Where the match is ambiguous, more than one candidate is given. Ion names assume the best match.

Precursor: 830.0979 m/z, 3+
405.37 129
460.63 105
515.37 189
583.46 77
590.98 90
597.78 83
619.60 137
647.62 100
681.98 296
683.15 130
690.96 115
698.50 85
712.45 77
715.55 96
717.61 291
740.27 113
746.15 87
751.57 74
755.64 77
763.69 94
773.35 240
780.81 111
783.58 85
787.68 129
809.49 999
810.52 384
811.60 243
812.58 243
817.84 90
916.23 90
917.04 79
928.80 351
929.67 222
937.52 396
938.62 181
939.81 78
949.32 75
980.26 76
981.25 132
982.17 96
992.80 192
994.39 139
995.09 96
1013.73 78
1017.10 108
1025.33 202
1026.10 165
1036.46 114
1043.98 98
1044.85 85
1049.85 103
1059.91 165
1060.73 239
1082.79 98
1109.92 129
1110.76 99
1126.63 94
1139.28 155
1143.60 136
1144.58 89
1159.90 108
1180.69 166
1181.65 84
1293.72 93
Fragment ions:
405.37	y7(2+)
583.46	y5
590.98	b11(2+)
647.62	b12(2+)
690.96	b13(2+)
712.45	y6
717.61	b14-H2O(2+)
809.49	y7
810.52	y7+i
928.80	y17-H2O(2+)
937.52	y17(2+)
995.09	y18(2+) or b19-H2O(2+)
1060.73	y19(2+)
1159.90	y21(2+)
1180.69	b11
1181.65	b11+i
1293.72	b12
Call: AVVVMDSDHIILSAVQ(deam)PETVAHR, 55%; else AVVVMDSDHIILSAVQPETVAHR picked at isotope +1, 35%
The 1 Da shift has two readings: isotope or deamidation.
Protein's organism: Bacillus subtilis
Neutral mass: 2487.272 Da

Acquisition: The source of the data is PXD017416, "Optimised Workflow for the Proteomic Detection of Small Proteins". In terms of species, the sample is from Bacillus subtilis subsp. subtilis str. 168. The proteins had been digested by trypsin. Frag. method: CID. Fragment tolerance: 0.5 m/z.